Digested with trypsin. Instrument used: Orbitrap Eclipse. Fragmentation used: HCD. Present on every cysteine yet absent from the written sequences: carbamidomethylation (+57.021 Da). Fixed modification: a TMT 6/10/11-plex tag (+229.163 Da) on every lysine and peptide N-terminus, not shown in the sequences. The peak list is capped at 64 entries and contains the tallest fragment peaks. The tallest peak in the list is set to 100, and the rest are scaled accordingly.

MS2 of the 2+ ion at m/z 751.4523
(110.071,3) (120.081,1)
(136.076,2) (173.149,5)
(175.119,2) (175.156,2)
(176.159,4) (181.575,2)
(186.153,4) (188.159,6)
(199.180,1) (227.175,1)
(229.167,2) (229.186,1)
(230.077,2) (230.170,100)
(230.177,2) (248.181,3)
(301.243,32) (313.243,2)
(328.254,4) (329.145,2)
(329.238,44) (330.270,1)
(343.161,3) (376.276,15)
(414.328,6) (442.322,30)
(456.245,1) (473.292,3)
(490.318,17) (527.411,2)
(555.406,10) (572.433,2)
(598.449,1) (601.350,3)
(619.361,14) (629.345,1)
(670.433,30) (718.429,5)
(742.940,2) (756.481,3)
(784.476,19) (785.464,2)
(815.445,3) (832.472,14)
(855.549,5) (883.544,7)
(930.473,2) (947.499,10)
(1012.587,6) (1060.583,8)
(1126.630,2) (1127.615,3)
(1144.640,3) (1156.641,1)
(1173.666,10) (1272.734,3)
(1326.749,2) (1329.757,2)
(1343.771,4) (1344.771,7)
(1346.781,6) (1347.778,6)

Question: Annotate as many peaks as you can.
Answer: 230.17 [tag ion] | 329.24 [b1] | 301.24 [a1] | 670.43 [b4] | 442.32 [b2] | 784.48 [b5] | 490.32 [y2] | 376.28 [y1] | 832.47 [y5] | 619.36 [y3] | 947.50 [y6] | 555.41 [b3] | 1173.67 [y8] | 1060.58 [y7] | 883.54 [b6] | 1012.59 [b7] | 414.33 [a2] | 718.43 [y4] | 855.55 [a6] | 815.45 [y5-NH3] | 756.48 [a5] | 473.29 [y2-NH3] | 601.35 [y3-H2O] | 343.16 [internal-LDN] | 527.41 [a3] | 742.94 [parent-NH3++] | 1126.63 [b8] | 230.08 [internal-DN] | 930.47 [y6-NH3] | 329.15 [internal-DNV] | 199.18 [internal-LL-CO] | 1156.64 [y8-NH3] | 227.18 [internal-LL] | 456.25 [internal-LLDN]

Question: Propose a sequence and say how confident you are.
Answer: VLLDNVENK (confidence 99%)